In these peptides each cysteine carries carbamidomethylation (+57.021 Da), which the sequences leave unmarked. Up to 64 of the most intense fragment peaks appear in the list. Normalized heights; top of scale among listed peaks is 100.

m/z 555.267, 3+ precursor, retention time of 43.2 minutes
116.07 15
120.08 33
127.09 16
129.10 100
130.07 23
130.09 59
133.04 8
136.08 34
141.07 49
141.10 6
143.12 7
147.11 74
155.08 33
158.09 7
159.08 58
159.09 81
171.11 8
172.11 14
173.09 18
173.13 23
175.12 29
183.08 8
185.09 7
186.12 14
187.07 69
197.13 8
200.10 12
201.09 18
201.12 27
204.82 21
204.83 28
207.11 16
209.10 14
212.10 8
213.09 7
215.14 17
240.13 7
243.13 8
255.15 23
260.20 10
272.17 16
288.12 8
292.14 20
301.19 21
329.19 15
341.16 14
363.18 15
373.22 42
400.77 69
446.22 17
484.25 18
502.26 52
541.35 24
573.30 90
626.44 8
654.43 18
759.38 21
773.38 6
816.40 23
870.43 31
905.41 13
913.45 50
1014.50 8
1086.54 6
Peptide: GETPGHATPGWAETPR, probability 99%
Mods: none | Monoisotopic mass: 1662.7750 Da | Bond coverage: 11 of 15
Peak identities: y1-NH3 = 158.09; a2 = 159.08; immonium W = 159.09; y1 = 175.12; b2 = 187.07; y2-NH3 = 255.15; y2 = 272.17; b3 = 288.12; internal-PGH = 292.14; internal-PGW = 341.16; internal-PGHA = 363.18; y3 = 373.22; y4-H2O = 484.25; y4 = 502.26; y5 = 573.30; y6 = 759.38; y7 = 816.40; b10 = 905.41; y8 = 913.45; y9 = 1014.50

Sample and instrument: For digestion, trypsin was used. Which instrument? Q Exactive.